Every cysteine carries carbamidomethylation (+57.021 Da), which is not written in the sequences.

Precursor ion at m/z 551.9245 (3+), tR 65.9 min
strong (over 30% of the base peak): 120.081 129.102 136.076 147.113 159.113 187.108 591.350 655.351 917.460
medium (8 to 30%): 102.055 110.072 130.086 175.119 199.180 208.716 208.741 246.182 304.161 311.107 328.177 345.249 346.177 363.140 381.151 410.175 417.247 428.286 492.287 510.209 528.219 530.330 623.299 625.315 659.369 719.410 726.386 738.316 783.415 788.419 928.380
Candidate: ENHFLDDGAYM[+15.9949]VVK
Match probability: 99%
Chemical formula: C73H108N18O24S
Mass error: +0.7 ppm
Matched intensity: 64%
Cleavages seen: 9 of 13
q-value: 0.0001
Observed mass: 1652.752 Da
Peak labels: {"147.113": "y1", "246.182": "y2", "345.249": "y3", "492.287": "y4", "655.351": "y5", "328.177": "y5++", "726.386": "y6", "783.415": "y7", "381.151": "b3", "528.219": "b4", "928.380": "b8", "129.102": "y1-H2O", "130.086": "y1-NH3", "428.286": "y4-CH4SO", "591.350": "y5-CH4SO", "719.410": "y7-CH4SO", "363.140": "b3-H2O", "510.209": "b4-H2O", "623.299": "b5-H2O", "738.316": "b6-H2O", "102.055": "a1", "311.107": "internal-YM[+15.9949]", "346.177": "internal-M[+15.9949]VV", "410.175": "internal-YM[+15.9949]V", "110.072": "imm(H)", "120.081": "imm(F)", "136.076": "imm(Y)"}
Apparently also in the isolation window: SVEEEILER, 2+, precursor 552.28. Ions: y1 175.119, b2 187.108, y2 304.161, y3 417.247, y4 530.330, y5 659.369, y6 788.419, y7 917.460

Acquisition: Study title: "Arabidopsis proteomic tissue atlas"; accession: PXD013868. The biological source of the sample is Arabidopsis thaliana. Sample details: strain: Columbia-0; genotype: wild type. The sample was digested using trypsin. Recorded with HCD fragmentation (instrument: Q Exactive HF).